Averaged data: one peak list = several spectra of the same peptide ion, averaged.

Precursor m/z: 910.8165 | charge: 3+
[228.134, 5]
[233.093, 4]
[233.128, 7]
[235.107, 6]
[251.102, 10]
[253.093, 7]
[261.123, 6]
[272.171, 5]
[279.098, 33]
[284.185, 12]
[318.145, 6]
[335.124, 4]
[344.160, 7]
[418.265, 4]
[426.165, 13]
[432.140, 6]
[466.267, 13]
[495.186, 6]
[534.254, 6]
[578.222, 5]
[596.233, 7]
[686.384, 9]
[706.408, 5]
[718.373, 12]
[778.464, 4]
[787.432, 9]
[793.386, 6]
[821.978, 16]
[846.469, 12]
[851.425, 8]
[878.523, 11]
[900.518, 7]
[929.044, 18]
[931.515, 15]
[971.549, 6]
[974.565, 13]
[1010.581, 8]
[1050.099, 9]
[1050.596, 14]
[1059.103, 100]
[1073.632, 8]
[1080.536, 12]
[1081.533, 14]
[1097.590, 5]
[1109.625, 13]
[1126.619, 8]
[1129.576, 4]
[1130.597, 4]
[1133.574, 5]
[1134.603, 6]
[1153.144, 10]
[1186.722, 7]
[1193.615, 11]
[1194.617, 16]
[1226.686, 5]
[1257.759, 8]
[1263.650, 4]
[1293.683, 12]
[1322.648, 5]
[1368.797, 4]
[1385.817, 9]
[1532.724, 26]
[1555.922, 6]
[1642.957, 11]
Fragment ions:
int PY-CO 233.128
int FS 235.107
a2 251.102
int PY 261.123
b2 279.098
y4 418.265
b3 426.165
b4-H2O 495.186
b5-H2O 596.233
y7 718.373
y15(2+) 778.464
y16(2+) 821.978
y8 846.469
y17(2+) 878.523
y18(2+) 929.044
y9 974.565
y19(2+) 1010.581
y20-H2O(2+) 1050.099
y20-NH3(2+) 1050.596
y20(2+) 1059.103
y10 1073.632
y21(2+) 1109.625
y22(2+) 1153.144
y11 1186.722
y23(2+) 1226.686
y12 1257.759
y13-NH3 1368.797
y13 1385.817
y15 1555.922
y16 1642.957
Peptide call: YDFSTPYTISGIQALVKKGNEGTIK 70%; or YDFSTPYTISGIQALVKKGNEGTLK 30%

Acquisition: The sample originates from Escherichia coli. Precursors were fragmented using HCD.